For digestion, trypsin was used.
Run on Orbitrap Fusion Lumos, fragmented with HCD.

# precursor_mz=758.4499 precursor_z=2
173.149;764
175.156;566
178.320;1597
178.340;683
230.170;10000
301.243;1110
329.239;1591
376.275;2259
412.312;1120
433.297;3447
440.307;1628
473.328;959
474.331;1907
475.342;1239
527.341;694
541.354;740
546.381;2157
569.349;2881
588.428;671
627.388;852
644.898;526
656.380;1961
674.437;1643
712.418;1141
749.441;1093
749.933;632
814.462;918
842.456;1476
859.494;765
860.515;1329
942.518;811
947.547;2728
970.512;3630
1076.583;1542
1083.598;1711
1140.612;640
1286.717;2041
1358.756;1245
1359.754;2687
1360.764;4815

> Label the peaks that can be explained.
y1 +K[+229.1629] = 376.275, y2 +G = 433.297, y3 +I = 546.381, y4 +Q = 674.437, y5 +W = 860.515, y6 +S = 947.547, y7 +E = 1076.583, b2 +[+229.1629]-PL = 440.307, b3 +E = 569.349, b4 +S = 656.380, b5 +W = 842.456, b6 +Q = 970.512, b7 +I = 1083.598, b8 +G = 1140.612, a2 = 412.312, a3 = 541.354, a5 = 814.462, a6 = 942.518, p-H2O(2+) = 749.441, p-NH3(2+) = 749.933, tag ion = 230.170

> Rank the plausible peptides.
1. [+229.1629]-PLESWQIGK[+229.1629] (prob. 99%)